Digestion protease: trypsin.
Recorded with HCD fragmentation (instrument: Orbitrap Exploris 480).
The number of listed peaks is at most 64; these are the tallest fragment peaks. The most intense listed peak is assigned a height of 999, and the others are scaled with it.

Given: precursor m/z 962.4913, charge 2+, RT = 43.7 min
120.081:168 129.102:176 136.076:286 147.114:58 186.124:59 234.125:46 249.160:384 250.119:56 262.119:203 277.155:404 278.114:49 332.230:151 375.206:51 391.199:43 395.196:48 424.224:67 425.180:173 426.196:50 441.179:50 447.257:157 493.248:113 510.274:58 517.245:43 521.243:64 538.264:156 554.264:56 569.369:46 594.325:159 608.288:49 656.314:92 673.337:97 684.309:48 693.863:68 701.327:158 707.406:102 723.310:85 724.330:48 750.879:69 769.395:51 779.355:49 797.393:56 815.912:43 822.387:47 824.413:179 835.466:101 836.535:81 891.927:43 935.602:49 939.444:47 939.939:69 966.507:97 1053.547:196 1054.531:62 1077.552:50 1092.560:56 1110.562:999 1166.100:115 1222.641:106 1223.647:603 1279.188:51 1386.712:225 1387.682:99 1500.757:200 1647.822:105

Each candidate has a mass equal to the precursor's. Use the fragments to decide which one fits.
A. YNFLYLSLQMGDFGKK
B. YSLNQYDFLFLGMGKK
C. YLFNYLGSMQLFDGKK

Candidate C.

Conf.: 0.99
Peak assignments:
- 147.11: y1
- 332.23: y3
- 447.26: y4
- 594.33: y5
- 707.41: y6
- 835.47: y7
- 966.51: y8
- 1053.55: y9
- 1110.56: y10
- 1223.65: y11
- 1386.71: y12
- 693.86: y12++
- 1500.76: y13
- 750.88: y13++
- 1647.82: y14
- 824.41: y14++
- 277.16: b2
- 424.22: b3
- 538.26: b4
- 701.33: b5
- 129.10: y1-H2O
- 1092.56: y10-H2O
- 521.24: b4-NH3
- 684.31: b5-NH3
- 797.39: b6-NH3
- 249.16: a2
- 510.27: a4
- 673.34: a5
- 186.12: int GK
- 234.13: int FN-CO
- 250.12: int NY-CO
- 262.12: int FN
- 278.11: int NY
- 375.21: int LFN
- 391.20: int NYL
- 425.18: int FNY
- 120.08: imm(F)
- 136.08: imm(Y)